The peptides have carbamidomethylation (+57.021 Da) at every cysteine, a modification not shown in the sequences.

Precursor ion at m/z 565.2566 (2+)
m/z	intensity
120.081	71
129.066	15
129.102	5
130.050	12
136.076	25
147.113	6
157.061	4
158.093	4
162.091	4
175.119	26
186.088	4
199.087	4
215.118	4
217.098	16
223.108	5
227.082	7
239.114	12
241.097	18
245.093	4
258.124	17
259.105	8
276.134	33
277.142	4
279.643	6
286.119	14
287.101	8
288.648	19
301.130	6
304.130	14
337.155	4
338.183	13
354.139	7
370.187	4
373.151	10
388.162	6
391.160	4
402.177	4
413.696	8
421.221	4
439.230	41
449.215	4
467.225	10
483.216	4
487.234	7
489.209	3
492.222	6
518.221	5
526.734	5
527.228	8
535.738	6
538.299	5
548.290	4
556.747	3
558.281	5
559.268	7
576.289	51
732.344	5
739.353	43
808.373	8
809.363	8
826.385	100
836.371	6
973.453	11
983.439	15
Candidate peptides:
* (+42.01)-NFSYHTYR 90%
PTMs: acetylation on the N-terminus; Formula: C52H68N14O15; Monoisotopic mass: 1128.4989 Da; Cleavages seen: 7 of 7; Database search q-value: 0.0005; Neutral mass: 1128.499 Da; Stretches of unproven order: none
Marked peaks: Imm-F (120.08), a(1) (129.07), Imm-Y (136.08), b(1) (157.06), y(1)-NH3 (158.09), y(1) (175.12), int(HT) (239.11), a(2) (276.13), y(4)-H2O 2+ (279.64), b(2)-H2O (286.12), b(2)-NH3 (287.10), y(4) 2+ (288.65), int(YH) (301.13), b(2) (304.13), y(2) (338.18), b(3)-H2O (373.15), int(SYH) (388.16), b(3) (391.16), int(YHT) (402.18), y(6) 2+ (413.70), y(3)-H2O (421.22), y(3) (439.23), y(7) 2+ (487.23), int(SYHT) (489.21), precursor-NH3 2+ (556.75), y(4)-H2O (558.28), y(4)-NH3 (559.27), y(4) (576.29), y(5) (739.35), y(6)-H2O (808.37), y(6)-NH3 (809.36), y(6) (826.39), y(7) (973.45)

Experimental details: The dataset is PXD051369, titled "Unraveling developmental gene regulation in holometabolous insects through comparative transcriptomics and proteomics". Sample species: Bombyx mori. The sample: material: whole animal; time: egg, freshly laid (white); stage: egg. For digestion, trypsin was used. The instrument was Orbitrap Exploris 480, and the fragmentation method was HCD.